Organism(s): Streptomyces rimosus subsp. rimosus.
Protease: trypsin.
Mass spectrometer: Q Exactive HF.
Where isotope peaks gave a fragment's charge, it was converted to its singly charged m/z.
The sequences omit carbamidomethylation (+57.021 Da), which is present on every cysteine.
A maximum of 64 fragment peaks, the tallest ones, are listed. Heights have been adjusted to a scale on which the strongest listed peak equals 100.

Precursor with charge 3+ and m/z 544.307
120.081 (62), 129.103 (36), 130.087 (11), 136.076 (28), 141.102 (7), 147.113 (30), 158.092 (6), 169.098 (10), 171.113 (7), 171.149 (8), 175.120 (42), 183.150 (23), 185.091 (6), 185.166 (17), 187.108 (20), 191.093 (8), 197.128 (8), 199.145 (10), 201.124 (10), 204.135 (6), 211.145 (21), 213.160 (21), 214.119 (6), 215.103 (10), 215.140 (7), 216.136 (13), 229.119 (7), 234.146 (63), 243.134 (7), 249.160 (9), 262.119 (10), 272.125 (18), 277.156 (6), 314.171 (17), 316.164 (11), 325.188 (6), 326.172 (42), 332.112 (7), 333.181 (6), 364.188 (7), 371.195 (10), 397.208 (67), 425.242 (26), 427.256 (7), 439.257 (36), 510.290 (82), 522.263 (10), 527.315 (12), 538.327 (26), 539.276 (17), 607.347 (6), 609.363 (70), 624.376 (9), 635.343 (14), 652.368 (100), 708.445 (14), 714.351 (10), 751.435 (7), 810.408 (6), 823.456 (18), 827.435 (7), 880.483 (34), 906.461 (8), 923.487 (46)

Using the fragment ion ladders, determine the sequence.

At charge 3+, a precursor m/z of 544.307 gives a neutral mass of 1629.899 Da.

y ladder (C-terminus first), start = water + proton (19.018):
y1 147.113: +128.095 = K
y2 234.146: +87.033 = S
y3 397.208: +163.062 = Y
y4 510.290: +113.082 = L/I
y5 609.363: +99.073 = V
y7 823.456: +214.093 = a gap (could be D + V, in either order)
y8 880.483: +57.027 = G
MH+ minus the last y ion: 750.42 = a gap that this step does not resolve

Stepping through the b ions from the N-terminus, beginning from a proton (1.007):
b2 211.145: +210.138 = a gap (could be L/I + P, in either order)
b4 439.257: +228.112 = a gap (could be D + L/I, or E + V, or M + P, in either order)
b5 538.327: +99.070 = V
b6 652.368: +114.041 = N
b7 751.435: +99.067 = V
b9 923.487: +172.052 = a gap (could be D + G, in either order)

Given the precursor mass, the b ion at 923.487 and the y ion at 823.456 break bonds that are 115.03 apart: D
Given the precursor mass, the b ion at 923.487 and the y ion at 609.363 break bonds that are 99.06 apart: V

That gives <gap 210.138><gap 228.112>VNVGDVVLYSK; these steps do not settle the rest. Each L may be isoleucine.

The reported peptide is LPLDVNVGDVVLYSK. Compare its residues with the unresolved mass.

Gap 210.138 -> LP (210.137)
Gap 228.112 -> LD (228.111)
The whole peptide comes to 1629.898 Da, against 1629.899 measured.

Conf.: 0.98
Matched peaks: y1-H2O at 129.10, y1-NH3 at 130.09, Imm-Y at 136.08, y1 at 147.11, int. VV-CO at 171.15, a2 at 183.15, int. VL-CO at 185.17, int. DV-CO at 187.11, int. VV at 199.15, int. LD-CO at 201.12, b2 at 211.15, int. VL at 213.16, int. VN at 214.12, int. DV at 215.10, y2-H2O at 216.14, int. LD at 229.12, y2 at 234.15, int. LY-CO at 249.16, int. VGD at 272.13, int. LY at 277.16, int. DVV at 314.17, int. PLD at 326.17, int. LYS at 364.19, int. VGDV at 371.20, y3 at 397.21, int. PLDV at 425.24, int. DVVL at 427.26, b4 at 439.26, y4 at 510.29, b5 at 538.33, y5 at 609.36, a6 at 624.38, b6-NH3 at 635.34, b6 at 652.37, b7 at 751.44, y7 at 823.46, y8 at 880.48, b9-NH3 at 906.46, b9 at 923.49